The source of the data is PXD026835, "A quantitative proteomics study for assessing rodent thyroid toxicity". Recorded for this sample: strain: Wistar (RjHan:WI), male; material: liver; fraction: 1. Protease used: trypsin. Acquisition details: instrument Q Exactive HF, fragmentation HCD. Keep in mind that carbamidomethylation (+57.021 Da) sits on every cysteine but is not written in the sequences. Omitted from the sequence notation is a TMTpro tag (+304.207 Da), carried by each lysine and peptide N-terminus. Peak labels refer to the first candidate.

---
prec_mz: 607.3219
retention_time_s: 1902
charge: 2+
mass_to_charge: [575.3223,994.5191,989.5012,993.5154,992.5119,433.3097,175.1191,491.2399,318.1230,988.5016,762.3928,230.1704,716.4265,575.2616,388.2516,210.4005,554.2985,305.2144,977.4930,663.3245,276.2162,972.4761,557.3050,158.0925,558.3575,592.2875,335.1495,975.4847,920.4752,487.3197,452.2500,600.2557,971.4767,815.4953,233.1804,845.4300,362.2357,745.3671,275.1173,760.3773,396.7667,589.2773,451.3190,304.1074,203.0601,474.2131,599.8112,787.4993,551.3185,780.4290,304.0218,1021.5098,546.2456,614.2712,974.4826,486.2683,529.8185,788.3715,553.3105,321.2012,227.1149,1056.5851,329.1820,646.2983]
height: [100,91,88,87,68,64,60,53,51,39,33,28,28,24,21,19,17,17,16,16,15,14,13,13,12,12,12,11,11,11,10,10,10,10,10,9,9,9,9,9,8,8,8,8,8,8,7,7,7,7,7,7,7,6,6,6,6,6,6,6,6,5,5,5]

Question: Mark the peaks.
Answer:
mz,ion
175.1191,y1 +R
335.1495,y2 +C
491.2399,y4 +GV
592.2875,y5 +T
663.3245,y6 +A
762.3928,y7 +V
452.2500,b1 +M[Oxidation]
551.3185,b2 +V
780.4290,b5 +ATG
158.0925,y1-NH3
318.1230,y2-NH3
474.2131,y4-NH3
575.2616,y5-NH3
646.2983,y6-NH3
745.3671,y7-NH3
487.3197,b2-CH4SO
558.3575,b3-CH4SO
716.4265,b5-CH4SO
815.4953,b6-CH4SO
1021.5098,b7-H2O
575.3223,parent-CH4SO 2+
329.1820,internal VATG
305.2144,intact tag

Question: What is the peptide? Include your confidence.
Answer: M[Oxidation]VATGVCR, probability 0.99